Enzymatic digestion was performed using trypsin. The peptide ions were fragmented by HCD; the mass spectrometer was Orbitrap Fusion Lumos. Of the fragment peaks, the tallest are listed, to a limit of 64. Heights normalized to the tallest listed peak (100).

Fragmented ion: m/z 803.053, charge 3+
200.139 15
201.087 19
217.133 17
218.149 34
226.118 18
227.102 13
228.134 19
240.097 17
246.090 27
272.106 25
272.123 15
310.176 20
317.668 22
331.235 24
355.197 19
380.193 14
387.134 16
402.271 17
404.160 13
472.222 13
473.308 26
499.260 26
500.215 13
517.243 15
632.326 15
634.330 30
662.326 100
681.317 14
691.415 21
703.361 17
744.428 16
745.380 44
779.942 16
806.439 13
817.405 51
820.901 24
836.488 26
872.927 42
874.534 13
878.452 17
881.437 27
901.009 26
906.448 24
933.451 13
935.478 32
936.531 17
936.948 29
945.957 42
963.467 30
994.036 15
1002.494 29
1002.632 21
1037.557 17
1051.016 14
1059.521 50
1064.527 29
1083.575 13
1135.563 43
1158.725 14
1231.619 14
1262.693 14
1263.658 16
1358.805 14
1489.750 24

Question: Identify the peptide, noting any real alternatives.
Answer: ASMNLEQGSPEKAEEDFAAALAK - 0.99

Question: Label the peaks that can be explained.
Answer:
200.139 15 y2-H2O
201.087 19 internal AE
217.133 17 unknown
218.149 34 y2
226.118 18 unknown
227.102 13 internal PE
228.134 19 internal NL
240.097 17 unknown
246.090 27 internal MN
272.106 25 b3-H2O
272.123 15 unknown
310.176 20 unknown
317.668 22 unknown
331.235 24 y3
355.197 19 internal PEK
380.193 14 unknown
387.134 16 b4-NH3
402.271 17 y4
404.160 13 b4
472.222 13 unknown
473.308 26 y5
499.260 26 unknown
500.215 13 b5-NH3
517.243 15 b5
632.326 15 y12²⁺
634.330 30 unknown
662.326 100 unknown
681.317 14 unknown
691.415 21 y7
703.361 17 unknown
744.428 16 unknown
745.380 44 y14²⁺
779.942 16 unknown
806.439 13 y8
817.405 51 y16²⁺
820.901 24 unknown
836.488 26 unknown
872.927 42 y17-NH3²⁺
874.534 13 unknown
878.452 17 unknown
881.437 27 y17²⁺
901.009 26 unknown
906.448 24 unknown
933.451 13 unknown
935.478 32 y9
936.531 17 unknown
936.948 29 y18-H2O²⁺
945.957 42 y18²⁺
963.467 30 unknown
994.036 15 unknown
1002.494 29 y19²⁺
1002.632 21 unknown
1037.557 17 unknown
1051.016 14 y20-NH3²⁺
1059.521 50 y20²⁺
1064.527 29 y10
1083.575 13 unknown
1135.563 43 y11
1158.725 14 unknown
1231.619 14 unknown
1262.693 14 unknown
1263.658 16 y12
1358.805 14 unknown
1489.750 24 y14

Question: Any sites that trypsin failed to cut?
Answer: 1 missed: after K12.

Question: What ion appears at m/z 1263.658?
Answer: The ion at m/z 1263.658 is y12, corresponding to the last 12 residues (KAEEDFAAALAK), charge 1+.